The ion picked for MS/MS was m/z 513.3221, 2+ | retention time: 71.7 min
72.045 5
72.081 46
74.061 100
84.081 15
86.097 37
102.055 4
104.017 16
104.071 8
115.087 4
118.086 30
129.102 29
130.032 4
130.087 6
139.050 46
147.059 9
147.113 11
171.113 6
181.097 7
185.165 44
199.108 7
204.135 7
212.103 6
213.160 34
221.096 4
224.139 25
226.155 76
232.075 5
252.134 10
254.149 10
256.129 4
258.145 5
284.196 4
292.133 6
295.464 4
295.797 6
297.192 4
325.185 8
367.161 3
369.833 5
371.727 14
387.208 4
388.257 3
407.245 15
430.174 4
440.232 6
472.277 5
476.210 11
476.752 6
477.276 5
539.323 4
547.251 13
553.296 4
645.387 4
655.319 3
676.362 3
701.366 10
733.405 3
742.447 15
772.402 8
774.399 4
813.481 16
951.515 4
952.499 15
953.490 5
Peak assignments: y1 +K (147.113) | y2 +G (204.135) | y4 +AL (388.257) | y6 +KE (645.387) | y7 +P (742.447) | y7^2 (371.727) | y8 +A (813.481) | y8^2 (407.245) | b2 +LV (213.160) | b3 +A (284.196) | y1-H2O (129.102) | y1-NH3 (130.087) | a2 (185.165) | internal-APK (297.192) | immonium V (72.081) | immonium K-NH3 (84.081) | immonium L/I (86.097) | immonium E (102.055)
Candidate sequences:
1. LVAPKEALGK (99%)
Modified residues: none
Theoretical neutral mass: 1024.6281 Da
Precursor mass error: +1.5 ppm
Cleavages seen: 6 of 9
Measured neutral mass: 1024.630 Da
Termini: one end was not made by the enzyme
Order not fixed by the main ion series: L1-V2, K5-E6, A7-L8

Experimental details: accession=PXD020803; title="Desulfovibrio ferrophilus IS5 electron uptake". The sample is from Desulfovibrio ferrophilus. Whole cells lysed with SDS, trypsin digestion, formic acid quench, C18 spin-column desalting; Acquity M-Class UPLC with Orbitrap Q Exactive HF-X; Byonic database search. Sample details: strain: IS5; material: whole cells. For digestion, trypsin was used.